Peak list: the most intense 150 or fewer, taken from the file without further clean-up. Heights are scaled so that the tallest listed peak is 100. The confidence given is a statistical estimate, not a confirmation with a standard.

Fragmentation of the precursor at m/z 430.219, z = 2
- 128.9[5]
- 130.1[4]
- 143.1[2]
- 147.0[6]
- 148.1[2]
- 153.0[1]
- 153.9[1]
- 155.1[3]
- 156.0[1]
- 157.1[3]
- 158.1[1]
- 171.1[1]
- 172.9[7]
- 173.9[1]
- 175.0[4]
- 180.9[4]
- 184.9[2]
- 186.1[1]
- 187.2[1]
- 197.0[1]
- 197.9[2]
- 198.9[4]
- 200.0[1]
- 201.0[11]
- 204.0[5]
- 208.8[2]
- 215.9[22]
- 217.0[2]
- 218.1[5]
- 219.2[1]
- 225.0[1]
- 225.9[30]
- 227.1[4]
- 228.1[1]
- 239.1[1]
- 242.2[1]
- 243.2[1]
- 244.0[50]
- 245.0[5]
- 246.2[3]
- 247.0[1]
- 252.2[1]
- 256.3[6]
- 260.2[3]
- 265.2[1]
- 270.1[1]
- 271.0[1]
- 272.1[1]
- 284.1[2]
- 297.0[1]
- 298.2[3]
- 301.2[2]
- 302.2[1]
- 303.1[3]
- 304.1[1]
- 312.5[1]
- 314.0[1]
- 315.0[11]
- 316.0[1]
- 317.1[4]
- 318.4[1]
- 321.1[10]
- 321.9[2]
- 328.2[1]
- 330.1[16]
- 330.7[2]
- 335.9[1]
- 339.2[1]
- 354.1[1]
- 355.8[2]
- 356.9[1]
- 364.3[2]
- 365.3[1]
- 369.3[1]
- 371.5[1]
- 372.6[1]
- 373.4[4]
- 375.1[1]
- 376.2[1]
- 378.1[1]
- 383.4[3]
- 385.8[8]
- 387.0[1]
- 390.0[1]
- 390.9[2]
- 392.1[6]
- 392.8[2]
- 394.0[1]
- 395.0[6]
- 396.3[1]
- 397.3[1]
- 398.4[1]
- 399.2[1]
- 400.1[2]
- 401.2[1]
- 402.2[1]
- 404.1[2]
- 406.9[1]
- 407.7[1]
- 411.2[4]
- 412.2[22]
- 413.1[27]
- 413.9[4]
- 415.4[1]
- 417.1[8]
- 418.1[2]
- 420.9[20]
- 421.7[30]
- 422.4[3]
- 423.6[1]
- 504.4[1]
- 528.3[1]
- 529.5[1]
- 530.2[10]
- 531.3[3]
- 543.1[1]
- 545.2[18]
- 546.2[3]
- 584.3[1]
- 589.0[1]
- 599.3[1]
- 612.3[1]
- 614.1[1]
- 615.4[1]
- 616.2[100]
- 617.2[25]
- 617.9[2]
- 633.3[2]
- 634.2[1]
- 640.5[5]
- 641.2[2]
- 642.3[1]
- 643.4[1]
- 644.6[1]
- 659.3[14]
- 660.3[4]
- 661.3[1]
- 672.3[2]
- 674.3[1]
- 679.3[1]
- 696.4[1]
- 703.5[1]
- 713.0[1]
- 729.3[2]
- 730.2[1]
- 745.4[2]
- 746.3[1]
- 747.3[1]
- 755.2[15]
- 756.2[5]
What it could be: {"NEANNGLK": 0.99}
Formula: C34H58N12O14
Calculated monoisotopic mass: 858.4195 Da
Backbone bonds with an ion: 5 of 7
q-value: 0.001
Neutral mass: 858.423 Da
Order taken from the database: N1-E2
Peak annotations: 147.0 (y1), 215.9 (a2), 225.9 (b2-H2O), 244.0 (b2), 260.2 (y2), 298.2 (b3-NH3), 315.0 (b3), 317.1 (y3), 420.9 (precursor-H2O²⁺), 545.2 (y5), 546.2 (y5 13C), 616.2 (y6), 617.2 (y6 13C)

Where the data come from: The sample was obtained from Escherichia coli. Sample conditions: material: cells. The digestion used trypsin. How were the spectra acquired? On LTQ Orbitrap Elite, using CID. Expect fragment mass errors of up to 0.5 m/z.